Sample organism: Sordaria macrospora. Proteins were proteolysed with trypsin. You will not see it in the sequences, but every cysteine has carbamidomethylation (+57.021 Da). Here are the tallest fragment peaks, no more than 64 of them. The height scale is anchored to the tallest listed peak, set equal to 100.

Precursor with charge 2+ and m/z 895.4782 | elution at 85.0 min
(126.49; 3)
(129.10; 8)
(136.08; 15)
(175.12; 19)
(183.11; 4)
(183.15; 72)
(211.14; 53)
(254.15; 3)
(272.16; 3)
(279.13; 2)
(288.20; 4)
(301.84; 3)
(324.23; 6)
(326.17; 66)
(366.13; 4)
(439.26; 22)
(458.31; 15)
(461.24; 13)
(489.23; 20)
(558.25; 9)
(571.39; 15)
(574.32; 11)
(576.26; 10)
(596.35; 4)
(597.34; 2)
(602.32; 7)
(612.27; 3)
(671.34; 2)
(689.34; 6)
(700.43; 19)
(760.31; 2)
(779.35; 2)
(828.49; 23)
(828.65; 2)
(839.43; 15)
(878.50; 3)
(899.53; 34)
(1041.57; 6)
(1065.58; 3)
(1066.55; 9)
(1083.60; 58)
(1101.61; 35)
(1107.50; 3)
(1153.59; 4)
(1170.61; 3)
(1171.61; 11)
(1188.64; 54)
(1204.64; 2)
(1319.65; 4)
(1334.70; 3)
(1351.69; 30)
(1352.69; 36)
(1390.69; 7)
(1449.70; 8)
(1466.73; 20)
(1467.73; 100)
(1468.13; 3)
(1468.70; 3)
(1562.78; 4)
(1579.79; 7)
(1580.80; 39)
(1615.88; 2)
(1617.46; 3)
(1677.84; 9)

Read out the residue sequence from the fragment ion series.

The precursor sits at m/z 895.4782 with charge 2+, so the neutral mass is 1788.942 Da.

Start at 19.018 (water plus a proton) and follow the y series from the C-terminus:
y1 175.12: +156.10 = R
y2 288.20: +113.08 = L/I
y4 458.31: +170.11 = a gap (could be A + V, or G + L/I, in either order)
y5 571.39: +113.08 = L/I
y6 700.43: +129.04 = E
y7 828.49: +128.06 = Q
y8 899.53: +71.04 = A
y? 1101.61: +202.08 = a gap (could be A + M, or T + T, in either order)
y? 1188.64: +87.03 = S
y? 1351.69: +163.05 = Y
y? 1466.73: +115.04 = D
Step from the final y ion to the whole peptide (MH+): 323.22 = a gap, not read here

Beginning at a proton (1.007), read the b ions from the N-terminus:
b2 211.14: +210.13 = a gap (could be L/I + P, in either order)
b3 324.23: +113.09 = L/I
b4 439.26: +115.03 = D
b5 602.32: +163.06 = Y
b6 689.34: +87.02 = S

Putting the steps together: [210.13 Da]LDYS[202.08 Da]AQEL[170.11 Da]LR. This is not a full sequence. L = Leu or Ile.

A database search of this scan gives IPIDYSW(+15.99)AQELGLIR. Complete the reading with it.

Gap 210.13 -> IP (210.137)
Gap 202.08 -> W(+15.99) (202.074)
Gap 170.11 -> GL (170.106)
Calculated mass 1788.941 Da; observed 1788.942 Da.

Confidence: 90%
Peak annotations:
136.08  imm(Y)
175.12  y1+
183.15  a2+
211.14  b2+
288.20  y2+
324.23  b3+
326.17  internal-PID
439.26  b4+
458.31  y4+
489.23  internal-PIDY
571.39  y5+
574.32  a5+
576.26  internal-PIDYS
602.32  b5+
671.34  b6-H2O+
689.34  b6+
700.43  y6+
828.49  y7+
899.53  y8+
1083.60  y9-H2O+
1101.61  y9+
1170.61  y10-H2O+
1171.61  y10-NH3+
1188.64  y10+
1351.69  y11+
1352.69  y11+ 13C
1449.70  y12-NH3+
1466.73  y12+
1562.78  y13-NH3+
1579.79  y13+